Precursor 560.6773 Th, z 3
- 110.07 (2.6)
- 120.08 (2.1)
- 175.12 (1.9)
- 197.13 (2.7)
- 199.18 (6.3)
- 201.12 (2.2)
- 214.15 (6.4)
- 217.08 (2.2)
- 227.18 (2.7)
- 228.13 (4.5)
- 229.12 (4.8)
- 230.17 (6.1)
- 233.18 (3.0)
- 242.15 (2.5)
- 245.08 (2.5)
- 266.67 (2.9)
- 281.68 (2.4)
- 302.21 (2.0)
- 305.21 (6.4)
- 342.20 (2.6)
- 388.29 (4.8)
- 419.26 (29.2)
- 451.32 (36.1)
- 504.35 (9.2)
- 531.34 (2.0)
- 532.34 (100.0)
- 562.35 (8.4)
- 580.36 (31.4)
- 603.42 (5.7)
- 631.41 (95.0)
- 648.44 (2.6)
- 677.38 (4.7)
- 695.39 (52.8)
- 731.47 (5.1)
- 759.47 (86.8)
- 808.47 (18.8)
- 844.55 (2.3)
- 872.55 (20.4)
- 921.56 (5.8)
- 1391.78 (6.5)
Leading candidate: [TMTpro]-NLVQLLDEK[TMTpro], secure, 99%
PTMs: a TMTpro tag on the N-terminus and a TMTpro tag on K9
Chemical formula: C63[13C]14H132N14[15N]4O22
Monoisotopic mass: 1679.0115 Da
Mass error: -0.8 ppm
Explained intensity: 93%
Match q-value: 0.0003
Protein match: Collagen alpha-1(XVIII) chain-like (LOC103050490, A0A9F2R5V6)
Taxon: Python bivittatus
Measured neutral mass: 1679.010 Da
Interpreted peaks:
* 451.32 = y(1)
* 580.36 = y(2)
* 695.39 = y(3)
* 808.47 = y(4)
* 921.56 = y(5)
* 419.26 = b(1)
* 532.34 = b(2)
* 631.41 = b(3)
* 759.47 = b(4)
* 872.55 = b(5)
* 562.35 = y(2)-H2O
* 281.68 = y(2)-H2O++
* 677.38 = y(3)-H2O
* 504.35 = a(2)
* 603.42 = a(3)
* 731.47 = a(4)
* 844.55 = a(5)
* 199.18 = internal LL-CO
* 201.12 = internal LD-CO
* 214.15 = internal QL-CO
* 217.08 = internal DE-CO
* 227.18 = internal LL
* 228.13 = internal VQ
* 229.12 = internal LD
* 242.15 = internal QL
* 245.08 = internal DE
* 342.20 = internal LLD
* 305.21 = cleaved tag

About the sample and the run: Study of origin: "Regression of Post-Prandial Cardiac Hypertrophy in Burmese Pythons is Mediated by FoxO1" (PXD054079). The sample was obtained from Python bivittatus. Recorded for this sample: material: heart ventricle tissue; mixed: pooled feeding timepoints (TMT multiplex). Digest: trypsin. Spectrometer: Q Exactive HF-X. These are deconvoluted peaks, so an ion of higher charge, the precursor included, can appear at its 1+ m/z.